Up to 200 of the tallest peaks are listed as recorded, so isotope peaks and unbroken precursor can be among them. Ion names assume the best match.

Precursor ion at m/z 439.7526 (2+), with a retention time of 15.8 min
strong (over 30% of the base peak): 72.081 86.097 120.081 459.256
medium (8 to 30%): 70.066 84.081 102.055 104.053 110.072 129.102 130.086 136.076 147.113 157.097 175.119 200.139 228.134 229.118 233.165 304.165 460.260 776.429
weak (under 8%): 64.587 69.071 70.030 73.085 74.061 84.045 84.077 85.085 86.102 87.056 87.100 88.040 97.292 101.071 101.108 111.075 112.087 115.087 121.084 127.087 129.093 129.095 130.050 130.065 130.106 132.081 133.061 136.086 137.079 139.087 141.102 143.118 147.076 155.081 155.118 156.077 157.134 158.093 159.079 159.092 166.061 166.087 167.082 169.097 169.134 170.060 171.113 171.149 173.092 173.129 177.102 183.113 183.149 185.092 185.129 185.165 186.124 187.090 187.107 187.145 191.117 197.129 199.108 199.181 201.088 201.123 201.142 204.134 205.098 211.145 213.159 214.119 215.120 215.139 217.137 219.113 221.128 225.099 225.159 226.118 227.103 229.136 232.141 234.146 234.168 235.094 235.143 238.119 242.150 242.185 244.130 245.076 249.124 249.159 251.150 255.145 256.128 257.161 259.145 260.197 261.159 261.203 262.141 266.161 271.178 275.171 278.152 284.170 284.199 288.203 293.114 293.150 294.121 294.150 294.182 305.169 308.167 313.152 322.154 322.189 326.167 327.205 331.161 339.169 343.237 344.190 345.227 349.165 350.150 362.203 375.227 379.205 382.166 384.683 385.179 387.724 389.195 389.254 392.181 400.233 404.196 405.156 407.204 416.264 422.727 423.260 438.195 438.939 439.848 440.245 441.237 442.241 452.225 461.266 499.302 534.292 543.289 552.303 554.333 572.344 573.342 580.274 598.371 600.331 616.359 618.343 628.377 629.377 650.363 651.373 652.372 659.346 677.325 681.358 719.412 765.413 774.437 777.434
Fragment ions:
- imm(V), 72.081
- imm(V) isotope, 73.085
- imm(E-H2O), 84.045
- imm(K-NH3), 84.081
- imm(K-NH3) isotope, 85.085
- imm(L/I), 86.097
- a(1)+, 87.056
- imm(L/I) isotope, 87.100
- imm(K), 101.108
- imm(E), 102.055
- y(1)-H2O+, 129.102
- y(1)-NH3+, 130.086
- imm(Y), 136.076
- imm(Y) isotope, 137.079
- y(1)+, 147.113
- a(2)+, 200.139
- a(2)+ isotope, 201.142
- b(2)+, 228.134
- b(2)+ isotope, 229.136
- y(2)-H2O+, 242.185
- y(2)+, 260.197
- y(2)+ isotope, 261.203
- b(3)+, 327.205
- internal-VEY, 392.181
- y(3)+, 423.260
- y(4)-H2O+, 534.292
- y(4)+, 552.303
- y(5)+, 651.373
- y(5)+ isotope, 652.372
Assignment: NIVEYIK 0.98
Molecular formula: C41H67N9O12 | Theoretical neutral mass: 877.4909 Da | Mass error: -0.3 ppm | Explained intensity: 43% | Cleavages seen: 5 of 6 | Protein match: C-type lectin domain family 1 member B (CLEC1B, Q9P126) | Measured neutral mass: 877.491 Da | Residues the ladder does not order: N1-I2
Apparently also in the isolation window: VGFLPSAGK/2 at m/z 438.25, with b(2)+ 157.097, y(2)+ 204.134, y(3)+ 275.171, b(3)+ 304.165, y(4)+ 362.203, y(5)+ 459.256, y(6)+ 572.344, y(7)+ 719.412, y(8)+ 776.429

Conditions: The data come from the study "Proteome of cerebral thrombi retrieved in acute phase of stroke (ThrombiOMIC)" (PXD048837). Taxonomy: Homo sapiens. Sample conditions: material: cerebral thrombus; clinical group: acute ischemic stroke with large vessel occlusion; treatment: mechanical thrombectomy; extract: gel portion 130-40 kDa, in-gel tryptic digest. Digestion of the proteins employed trypsin. The fragmentation method was HCD, and the measurements were made on Q Exactive.